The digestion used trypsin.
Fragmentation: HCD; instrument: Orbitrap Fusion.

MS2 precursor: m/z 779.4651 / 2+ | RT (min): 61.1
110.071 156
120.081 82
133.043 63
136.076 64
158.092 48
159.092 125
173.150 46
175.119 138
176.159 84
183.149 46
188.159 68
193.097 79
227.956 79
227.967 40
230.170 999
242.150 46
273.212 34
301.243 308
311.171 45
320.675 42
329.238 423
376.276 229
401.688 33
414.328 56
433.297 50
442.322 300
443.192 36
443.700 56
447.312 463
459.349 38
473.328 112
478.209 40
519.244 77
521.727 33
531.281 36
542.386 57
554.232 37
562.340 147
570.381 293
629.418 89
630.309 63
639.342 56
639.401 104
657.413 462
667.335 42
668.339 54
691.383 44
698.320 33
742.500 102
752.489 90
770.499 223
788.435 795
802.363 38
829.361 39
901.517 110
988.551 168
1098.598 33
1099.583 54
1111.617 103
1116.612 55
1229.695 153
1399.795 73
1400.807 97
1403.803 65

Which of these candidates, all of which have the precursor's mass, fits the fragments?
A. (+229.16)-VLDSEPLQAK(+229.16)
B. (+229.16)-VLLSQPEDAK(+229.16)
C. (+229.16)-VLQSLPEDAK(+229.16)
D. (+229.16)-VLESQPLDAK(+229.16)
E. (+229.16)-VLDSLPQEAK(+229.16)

(+229.16)-VLQSLPEDAK(+229.16), labeled C. How many b and y ions match? 7 for A, 11 for B, 15 for C, 8 for D and 7 for E.

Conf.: very strong, 99%
Peak identities:
- 230.170: intact tag
- 242.150: int LQ
- 301.243: a1
- 329.238: b1
- 376.276: y1
- 414.328: a2
- 442.322: b2
- 447.312: y2
- 542.386: a3
- 562.340: y3
- 570.381: b3
- 629.418: a4
- 639.401: b4-H2O
- 657.413: b4
- 691.383: y4
- 742.500: a5
- 752.489: b5-H2O
- 770.499: b5
- 788.435: y5
- 901.517: y6
- 988.551: y7
- 1098.598: y8-H2O
- 1099.583: y8-NH3
- 1111.617: b8
- 1116.612: y8
- 1229.695: y9